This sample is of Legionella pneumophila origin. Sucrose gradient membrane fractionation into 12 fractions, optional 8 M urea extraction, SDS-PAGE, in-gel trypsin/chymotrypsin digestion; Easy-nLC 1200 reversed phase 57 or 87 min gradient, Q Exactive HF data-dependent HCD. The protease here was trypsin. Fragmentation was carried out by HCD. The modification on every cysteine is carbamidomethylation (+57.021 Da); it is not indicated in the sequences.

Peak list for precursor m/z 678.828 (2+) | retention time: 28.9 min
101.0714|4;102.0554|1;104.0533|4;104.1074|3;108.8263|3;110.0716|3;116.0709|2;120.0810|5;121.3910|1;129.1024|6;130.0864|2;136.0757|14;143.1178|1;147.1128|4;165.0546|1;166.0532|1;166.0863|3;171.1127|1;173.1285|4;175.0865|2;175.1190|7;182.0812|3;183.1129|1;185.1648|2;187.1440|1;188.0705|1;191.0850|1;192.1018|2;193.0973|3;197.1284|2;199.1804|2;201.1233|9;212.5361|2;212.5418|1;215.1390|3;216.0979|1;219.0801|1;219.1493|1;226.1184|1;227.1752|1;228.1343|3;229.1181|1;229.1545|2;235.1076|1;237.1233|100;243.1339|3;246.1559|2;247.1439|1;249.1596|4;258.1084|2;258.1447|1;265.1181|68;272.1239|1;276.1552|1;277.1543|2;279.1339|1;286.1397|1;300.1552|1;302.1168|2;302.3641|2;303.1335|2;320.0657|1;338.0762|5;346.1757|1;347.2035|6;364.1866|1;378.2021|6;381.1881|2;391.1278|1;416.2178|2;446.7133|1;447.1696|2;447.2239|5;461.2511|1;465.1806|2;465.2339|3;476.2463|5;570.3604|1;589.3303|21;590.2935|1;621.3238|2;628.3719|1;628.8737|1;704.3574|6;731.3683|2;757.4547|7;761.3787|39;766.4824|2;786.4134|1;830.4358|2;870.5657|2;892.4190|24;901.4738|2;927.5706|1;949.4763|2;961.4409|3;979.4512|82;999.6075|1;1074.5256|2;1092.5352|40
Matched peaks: 175.1190: y1 +R, 246.1559: y2 +A, 347.2035: y3 +T, 476.2463: y4 +E, 589.3303: y5 +I, 704.3574: y6 +D, 761.3787: y7 +G, 892.4190: y8 +M, 446.7133: y8(2+), 979.4512: y9 +S, 1092.5352: y10 +I, 265.1181: b2 +TY, 378.2021: b3 +I, 465.2339: b4 +S, 961.4409: y9-H2O, 1074.5256: y10-H2O, 447.2239: b4-H2O, 237.1233: a2, 173.1285: internal IS-CO, 183.1129: internal IS-H2O, 191.0850: internal SM-CO, 201.1233: internal IS, 215.1390: internal IE-CO, 219.0801: internal SM, 229.1181: internal DI, 243.1339: internal IE, 249.1596: internal YI-CO, 277.1543: internal YI, 286.1397: internal GDI, 346.1757: internal YIS-H2O, 364.1866: internal YIS, 391.1278: internal SMGD, 102.0554: Imm-E, 104.0533: Imm-M, 136.0757: Imm-Y
ID: TYISMGDIETAR
Confidence: almost certain
Modifications: none; Calculated mass: 1355.6391 Da; Bond coverage: 10 of 11; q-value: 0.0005; Precursor neutral mass: 1355.641 Da; Order not fixed by the main ion series: T1-Y2